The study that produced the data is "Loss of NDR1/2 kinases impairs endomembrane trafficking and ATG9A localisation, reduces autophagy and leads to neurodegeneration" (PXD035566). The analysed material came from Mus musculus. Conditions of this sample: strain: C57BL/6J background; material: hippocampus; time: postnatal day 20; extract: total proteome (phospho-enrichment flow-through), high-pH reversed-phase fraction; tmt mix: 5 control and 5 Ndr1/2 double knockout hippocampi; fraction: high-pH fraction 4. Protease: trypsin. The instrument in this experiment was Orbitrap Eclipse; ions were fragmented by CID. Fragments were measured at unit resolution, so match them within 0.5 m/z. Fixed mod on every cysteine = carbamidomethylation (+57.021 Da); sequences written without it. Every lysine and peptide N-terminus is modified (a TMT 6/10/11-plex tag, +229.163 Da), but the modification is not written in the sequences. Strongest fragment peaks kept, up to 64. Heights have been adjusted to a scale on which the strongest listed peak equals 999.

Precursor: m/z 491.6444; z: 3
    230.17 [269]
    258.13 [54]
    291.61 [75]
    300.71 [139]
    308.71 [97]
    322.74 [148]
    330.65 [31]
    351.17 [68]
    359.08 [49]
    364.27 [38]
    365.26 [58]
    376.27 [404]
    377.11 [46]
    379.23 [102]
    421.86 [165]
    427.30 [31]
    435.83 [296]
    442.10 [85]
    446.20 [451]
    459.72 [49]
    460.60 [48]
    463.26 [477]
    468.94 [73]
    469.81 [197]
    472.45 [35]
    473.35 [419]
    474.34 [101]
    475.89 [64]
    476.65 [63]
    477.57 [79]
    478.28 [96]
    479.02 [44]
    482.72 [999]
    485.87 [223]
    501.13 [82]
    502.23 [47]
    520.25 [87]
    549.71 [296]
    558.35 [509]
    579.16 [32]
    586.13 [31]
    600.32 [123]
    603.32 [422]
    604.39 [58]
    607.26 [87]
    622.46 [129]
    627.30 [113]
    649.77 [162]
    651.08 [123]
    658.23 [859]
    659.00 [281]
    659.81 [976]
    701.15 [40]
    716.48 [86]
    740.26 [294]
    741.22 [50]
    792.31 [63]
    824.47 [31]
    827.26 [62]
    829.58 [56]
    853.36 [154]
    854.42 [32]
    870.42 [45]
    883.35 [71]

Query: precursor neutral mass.
The expression (m/z − 1.00728) × 3 evaluates to 1471.911 Da.

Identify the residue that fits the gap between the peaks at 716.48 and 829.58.
With a residue mass of 113.08, leucine or isoleucine (L/I) matches the gap of 113.10.

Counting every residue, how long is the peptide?
Residues: 8.

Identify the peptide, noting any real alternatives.
- ERELILNK (prob. 99%)

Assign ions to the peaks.
558.35 -> y7++ | 603.32 -> y3 | 376.27 -> y1 | 435.83 -> b5++ | 485.87 -> parent-H2O+++ | 322.74 -> b3++ | 627.30 -> b3-NH3 | 379.23 -> b4++ | 716.48 -> y4 | 604.39 -> y3 iso1 | 829.58 -> y5 | 377.11 -> y1 iso1 | 870.42 -> b5

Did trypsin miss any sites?
1, on the C-terminal side of R2.

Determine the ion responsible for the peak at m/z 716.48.
m/z 716.48 corresponds to y4, i.e. the last 4 residues (ILNK), charge 1+.

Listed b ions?
b3, b4 and b5.